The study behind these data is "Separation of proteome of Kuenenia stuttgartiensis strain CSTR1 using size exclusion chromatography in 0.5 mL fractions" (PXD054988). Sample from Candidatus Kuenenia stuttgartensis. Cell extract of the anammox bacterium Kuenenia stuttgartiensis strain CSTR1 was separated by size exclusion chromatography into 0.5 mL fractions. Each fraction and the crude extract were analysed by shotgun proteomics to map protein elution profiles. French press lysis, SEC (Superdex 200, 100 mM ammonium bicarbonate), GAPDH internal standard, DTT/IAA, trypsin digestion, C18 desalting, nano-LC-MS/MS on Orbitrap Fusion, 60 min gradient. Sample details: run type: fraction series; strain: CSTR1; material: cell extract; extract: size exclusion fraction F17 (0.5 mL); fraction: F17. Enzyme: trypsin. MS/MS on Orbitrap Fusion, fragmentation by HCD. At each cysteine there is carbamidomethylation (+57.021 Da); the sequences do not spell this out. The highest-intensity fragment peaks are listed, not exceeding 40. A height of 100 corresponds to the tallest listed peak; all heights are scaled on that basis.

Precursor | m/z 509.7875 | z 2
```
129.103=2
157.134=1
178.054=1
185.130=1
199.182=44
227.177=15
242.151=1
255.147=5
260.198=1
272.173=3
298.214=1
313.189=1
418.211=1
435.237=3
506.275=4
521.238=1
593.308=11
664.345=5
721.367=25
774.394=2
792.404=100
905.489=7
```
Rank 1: IIAGASAYPR
P(correct): 99%
Modifications: none | Mass error: -0.3 ppm | Intensity explained: 98% | Protein match: Serine hydroxymethyltransferase (glyA, A0A2C9CE24) | Position in protein: 167-176 | Measured neutral mass: 1017.560 Da | Specificity: one end was not made by the enzyme
Ions assigned: int IA-CO = 157.13; int IA = 185.13; a2 = 199.18; b2 = 227.18; int IAG = 242.15; y2-NH3 = 255.15; y2 = 272.17; b3 = 298.21; int IAGA = 313.19; y3-NH3 = 418.21; y3 = 435.24; y4 = 506.28; y5 = 593.31; y6 = 664.35; y7 = 721.37; y8-H2O = 774.39; y8 = 792.40; y9 = 905.49